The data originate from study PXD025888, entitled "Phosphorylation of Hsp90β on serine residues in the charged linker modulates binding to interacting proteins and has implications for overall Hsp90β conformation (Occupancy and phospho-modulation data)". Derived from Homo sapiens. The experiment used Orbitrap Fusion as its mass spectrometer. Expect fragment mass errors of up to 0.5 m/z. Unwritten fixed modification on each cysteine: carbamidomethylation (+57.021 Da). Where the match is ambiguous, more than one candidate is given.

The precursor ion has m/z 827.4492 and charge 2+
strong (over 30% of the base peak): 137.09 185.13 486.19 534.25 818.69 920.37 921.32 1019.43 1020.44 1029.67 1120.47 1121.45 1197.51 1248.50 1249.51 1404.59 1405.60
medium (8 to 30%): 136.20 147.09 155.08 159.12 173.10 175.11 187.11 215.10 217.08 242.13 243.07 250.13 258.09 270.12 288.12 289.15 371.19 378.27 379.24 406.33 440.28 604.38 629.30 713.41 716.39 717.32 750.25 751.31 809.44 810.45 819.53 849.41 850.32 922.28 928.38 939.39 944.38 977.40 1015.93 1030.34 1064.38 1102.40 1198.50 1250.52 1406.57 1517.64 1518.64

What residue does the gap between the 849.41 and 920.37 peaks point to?
The observed gap, 70.96, agrees with the residue mass of alanine (A), 71.04.

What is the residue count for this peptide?
A total of 15 residues.

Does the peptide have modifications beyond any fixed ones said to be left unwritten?
Yes. What should be reported: a heavy SILAC label on K1 and a heavy SILAC label on R15.

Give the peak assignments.
y1 = 185.13, b2 = 250.13, b3-H2O = 289.15, y3 = 371.19, a4 = 378.27, b4 = 406.33, b5 = 534.25, b7-H2O = 716.39, y6 = 750.25, precursor-H2O²⁺ = 818.69, y7 = 849.41, y8 = 920.37, y8 iso1 = 921.32, y9 = 1019.43, y9 iso1 = 1020.44, y10 = 1120.47, y10 iso1 = 1121.45, y11 = 1248.50, y11 iso1 = 1249.51, y13 = 1404.59, y13 iso1 = 1405.60, y14 = 1517.64, y14 iso1 = 1518.64

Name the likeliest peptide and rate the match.
K[Label:13C(6)15N(2)]LGVQTVAVYSEADR[Label:13C(6)15N(4)] - 0.99

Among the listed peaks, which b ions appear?
b2, b4 and b5.